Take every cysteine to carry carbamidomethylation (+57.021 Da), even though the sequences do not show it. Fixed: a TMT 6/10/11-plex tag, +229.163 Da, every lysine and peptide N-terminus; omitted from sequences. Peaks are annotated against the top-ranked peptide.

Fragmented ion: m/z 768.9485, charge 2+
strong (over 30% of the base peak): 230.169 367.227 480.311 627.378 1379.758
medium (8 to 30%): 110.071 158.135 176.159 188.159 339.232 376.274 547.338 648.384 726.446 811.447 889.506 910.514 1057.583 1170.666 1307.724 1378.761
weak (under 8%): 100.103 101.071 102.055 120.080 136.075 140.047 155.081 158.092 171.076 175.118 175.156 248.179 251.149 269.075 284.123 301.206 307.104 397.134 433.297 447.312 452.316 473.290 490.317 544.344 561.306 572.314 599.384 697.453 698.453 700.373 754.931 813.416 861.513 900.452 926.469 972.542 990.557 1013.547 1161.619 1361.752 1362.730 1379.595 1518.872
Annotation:
- 376.274: y1 +K
- 490.317: y2 +N
- 547.338: y3 +G
- 648.384: y4 +T
- 811.447: y5 +Y
- 910.514: y6 +V
- 1057.583: y7 +F
- 1170.666: y8 +L
- 367.227: b1 +H
- 480.311: b2 +L
- 627.378: b3 +F
- 726.446: b4 +V
- 889.506: b5 +Y
- 990.557: b6 +T
- 1161.619: b8 +GN
- 473.290: y2-NH3
- 972.542: b6-H2O
- 572.314: b8-H2O^2+
- 339.232: a1
- 452.316: a2
- 599.384: a3
- 698.453: a4
- 861.513: a5
- 110.071: imm H
- 120.080: imm F
- 136.075: imm Y
- 230.169: intact tag
Match: HLFVYTGNK
Conf.: confident, 99%
Modified residues: only the fixed ones | Formula: C67[13C]8H115N15[15N]2O17 | Precursor error: -2.7 ppm | Matched intensity: 72% | Bond coverage: 8 of 8 | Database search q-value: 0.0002 | Neutral mass: 1535.882 Da | Order not fixed by the main ion series: none

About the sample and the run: Organism of origin: Nematostella vectensis. Recorded for this sample: material: decellularized mesoglea (extracellular matrix). Cleavage enzyme: trypsin. Recorded on Q Exactive.